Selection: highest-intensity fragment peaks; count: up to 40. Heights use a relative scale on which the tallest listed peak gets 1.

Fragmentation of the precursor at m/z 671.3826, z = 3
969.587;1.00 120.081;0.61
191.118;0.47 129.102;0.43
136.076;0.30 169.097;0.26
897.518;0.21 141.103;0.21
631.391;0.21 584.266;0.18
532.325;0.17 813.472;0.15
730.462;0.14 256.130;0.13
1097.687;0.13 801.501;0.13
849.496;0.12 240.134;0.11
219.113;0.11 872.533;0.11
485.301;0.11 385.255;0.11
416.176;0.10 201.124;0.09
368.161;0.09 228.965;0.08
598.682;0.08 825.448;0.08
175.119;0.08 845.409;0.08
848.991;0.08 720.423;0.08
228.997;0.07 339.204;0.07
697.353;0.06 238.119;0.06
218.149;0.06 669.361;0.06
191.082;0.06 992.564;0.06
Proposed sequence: AFPASVNDLKPAAVVFPLR - very strong, 99%
Modified residues: none; Error: +0.2 ppm; Explained intensity: 77%; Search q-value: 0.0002
Fragment ions: 120.08 imm F, 141.10 int. PA-CO, 169.10 int. PA, 175.12 y1, 191.12 a2, 219.11 b2, 238.12 int. PAS-H2O, 240.13 int. PAA, 256.13 int. PAS, 339.20 int. PAAV, 385.26 y3, 416.18 int. SVND, 485.30 y9^2+, 532.33 y4, 584.27 int. PASVND, 598.68 y17^3+, 631.39 y5, 720.42 y13^2+, 730.46 y6, 801.50 y7, 813.47 y15^2+, 848.99 y16^2+, 849.50 y16^2+ 13C, 872.53 y8, 897.52 y17^2+, 969.59 y9, 1097.69 y10

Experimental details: Conditions of this sample: organism: Metallosphaera javensis and Candidatus Micrarchaeota ARM-1; material: whole cells; treatment: co-culture with symbiont ARM-1. The digestion used trypsin. Setup: Orbitrap Exploris 480, HCD.